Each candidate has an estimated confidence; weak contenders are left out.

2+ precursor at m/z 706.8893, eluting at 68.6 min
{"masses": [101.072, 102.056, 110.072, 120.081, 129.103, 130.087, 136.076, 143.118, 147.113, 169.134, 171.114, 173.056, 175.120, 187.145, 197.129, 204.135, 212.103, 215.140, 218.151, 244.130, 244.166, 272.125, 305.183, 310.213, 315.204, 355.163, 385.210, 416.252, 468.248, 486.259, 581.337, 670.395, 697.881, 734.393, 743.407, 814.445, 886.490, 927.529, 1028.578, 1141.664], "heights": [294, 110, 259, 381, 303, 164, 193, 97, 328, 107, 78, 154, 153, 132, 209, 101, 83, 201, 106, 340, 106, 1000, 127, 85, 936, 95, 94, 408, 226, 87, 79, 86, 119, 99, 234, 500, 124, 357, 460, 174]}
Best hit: DGVLTLANNVTPAK [99%]
Mods: none
Molecular formula: C61H105N17O21
Theoretical neutral mass: 1411.7671 Da
Intensity explained: 71%
Backbone bonds with an ion: 10 of 13
Source protein: Microtubule-associated protein 4 (MAP4, P27816)
Species: Homo sapiens
Precursor neutral mass: 1411.764 Da
Order not shown by the fragments: D1-G2, N8-V10
Peak annotations:
129.103: y_1-H2O+
130.087: y_1-NH3+
147.113: y_1+
173.056: b_2+
187.145: int. LT-CO
197.129: int. LT-H2O
215.140: int. LT
218.151: y_2+
244.130: a_3+
272.125: b_3+
315.204: y_3+
385.210: b_4+
416.252: y_4+
468.248: b_5-H2O+
486.259: b_5+
581.337: b_6-H2O+
743.407: y_7+
814.445: y_8+
927.529: y_9+
1028.578: y_10+
1141.664: y_11+

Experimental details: Sample source (organism): Homo sapiens. The digestion used trypsin. Fragmentation method: HCD.